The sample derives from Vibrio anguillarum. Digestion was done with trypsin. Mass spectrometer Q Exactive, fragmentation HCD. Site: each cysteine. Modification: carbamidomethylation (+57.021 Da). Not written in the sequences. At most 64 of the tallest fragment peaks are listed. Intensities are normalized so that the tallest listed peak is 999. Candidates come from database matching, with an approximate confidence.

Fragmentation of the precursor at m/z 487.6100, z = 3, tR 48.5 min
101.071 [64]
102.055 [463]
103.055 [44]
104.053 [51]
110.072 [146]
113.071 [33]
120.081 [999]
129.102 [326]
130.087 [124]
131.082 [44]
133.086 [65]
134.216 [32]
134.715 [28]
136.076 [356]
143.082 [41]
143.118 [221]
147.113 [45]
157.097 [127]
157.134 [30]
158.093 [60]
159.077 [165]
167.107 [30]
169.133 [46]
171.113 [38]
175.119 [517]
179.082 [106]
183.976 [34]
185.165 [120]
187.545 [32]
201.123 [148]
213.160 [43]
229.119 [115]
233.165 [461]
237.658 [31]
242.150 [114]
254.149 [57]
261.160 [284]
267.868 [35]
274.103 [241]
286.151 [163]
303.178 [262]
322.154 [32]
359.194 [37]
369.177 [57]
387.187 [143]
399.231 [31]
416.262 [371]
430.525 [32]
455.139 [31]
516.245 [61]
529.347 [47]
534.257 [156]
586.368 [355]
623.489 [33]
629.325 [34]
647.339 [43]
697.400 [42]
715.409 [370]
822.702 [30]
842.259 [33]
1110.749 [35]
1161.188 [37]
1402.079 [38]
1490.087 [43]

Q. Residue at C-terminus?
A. That is arginine (R).

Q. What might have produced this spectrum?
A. FLSADIVEGILQR
Reliability: 99%

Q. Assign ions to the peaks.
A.
175.119: y1
303.178: y2
416.262: y3
529.347: y4
586.368: y5
715.409: y6
261.160: b2
534.257: b5
647.339: b6
158.093: y1-NH3
286.151: y2-NH3
399.231: y3-NH3
697.400: y6-H2O
516.245: b5-H2O
629.325: b6-H2O
233.165: a2
131.082: int SA-CO
143.118: int GI-CO
159.077: int SA
171.113: int GI
185.165: int IV-CO
201.123: int LS
213.160: int IV
229.119: int DI
242.150: int LQ
274.103: int SAD
387.187: int LSAD
101.071: imm. Q
102.055: imm. E
120.081: imm. F

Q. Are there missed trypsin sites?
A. Zero missed sites.

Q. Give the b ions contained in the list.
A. b2, b5 and b6.

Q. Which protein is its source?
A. Aspartate--tRNA ligase (aspS, A0AAW4AQY3), residues 371 to 383.

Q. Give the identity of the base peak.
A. The ion observed at m/z 120.081 is imm. F. It represents the immonium ion of phenylalanine.